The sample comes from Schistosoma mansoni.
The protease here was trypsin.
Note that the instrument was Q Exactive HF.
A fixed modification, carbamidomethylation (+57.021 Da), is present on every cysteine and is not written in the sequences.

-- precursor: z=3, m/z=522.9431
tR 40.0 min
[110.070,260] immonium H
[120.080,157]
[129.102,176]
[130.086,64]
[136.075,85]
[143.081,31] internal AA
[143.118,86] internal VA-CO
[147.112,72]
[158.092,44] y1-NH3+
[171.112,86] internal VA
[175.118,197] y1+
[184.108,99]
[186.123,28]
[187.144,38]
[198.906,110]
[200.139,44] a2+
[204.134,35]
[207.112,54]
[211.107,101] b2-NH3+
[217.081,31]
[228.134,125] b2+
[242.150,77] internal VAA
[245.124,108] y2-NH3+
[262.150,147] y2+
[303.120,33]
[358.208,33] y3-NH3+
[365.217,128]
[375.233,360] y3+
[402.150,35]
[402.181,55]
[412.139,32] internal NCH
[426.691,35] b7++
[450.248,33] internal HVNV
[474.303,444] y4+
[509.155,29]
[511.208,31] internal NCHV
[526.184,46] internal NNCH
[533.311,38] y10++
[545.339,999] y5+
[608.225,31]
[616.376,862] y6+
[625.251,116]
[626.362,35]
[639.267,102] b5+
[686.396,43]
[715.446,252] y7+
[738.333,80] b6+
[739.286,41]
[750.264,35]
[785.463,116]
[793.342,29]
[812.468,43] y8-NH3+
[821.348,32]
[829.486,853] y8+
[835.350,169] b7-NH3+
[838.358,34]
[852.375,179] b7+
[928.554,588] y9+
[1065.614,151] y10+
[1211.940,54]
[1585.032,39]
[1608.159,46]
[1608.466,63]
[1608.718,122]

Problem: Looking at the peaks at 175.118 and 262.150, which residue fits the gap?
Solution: It works out to 87.032, which fits serine (S) (residue mass 87.032).

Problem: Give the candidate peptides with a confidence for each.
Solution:
* LNNCHVNVAAVISR (prob. 99%)

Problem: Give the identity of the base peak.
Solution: The peak at m/z 545.339 is y5+: the last 5 residues (AVISR), charge 1+.

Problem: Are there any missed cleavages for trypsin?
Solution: Zero.